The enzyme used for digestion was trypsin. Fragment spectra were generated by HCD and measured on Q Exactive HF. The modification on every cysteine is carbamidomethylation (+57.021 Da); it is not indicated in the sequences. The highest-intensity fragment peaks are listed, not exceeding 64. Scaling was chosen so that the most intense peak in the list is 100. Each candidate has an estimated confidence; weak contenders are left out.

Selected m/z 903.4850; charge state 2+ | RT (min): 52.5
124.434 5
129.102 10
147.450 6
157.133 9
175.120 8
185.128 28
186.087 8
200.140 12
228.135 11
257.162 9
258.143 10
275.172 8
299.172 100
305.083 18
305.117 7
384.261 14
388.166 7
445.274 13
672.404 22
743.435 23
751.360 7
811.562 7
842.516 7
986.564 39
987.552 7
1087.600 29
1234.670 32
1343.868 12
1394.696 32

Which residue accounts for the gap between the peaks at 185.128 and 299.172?
For a gap of 114.044, the match is asparagine (N), with residue mass 114.043.

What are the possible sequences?
IANICFTGSVAGGLAVQK
How sure: 0.99

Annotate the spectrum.
129.102 (y(1)-18), 157.133 (a(2)), 185.128 (b(2)), 186.087 (internal-AN), 200.140 (internal-NI-28), 228.135 (internal-NI), 257.162 (y(2)-18), 258.143 (y(2)-17), 275.172 (y(2)), 299.172 (b(3)), 388.166 (internal-NIC), 445.274 (y(4)), 672.404 (y(7)), 743.435 (y(8)), 842.516 (y(9)), 986.564 (y(11)), 1087.600 (y(12)), 1234.670 (y(13)), 1394.696 (y(14))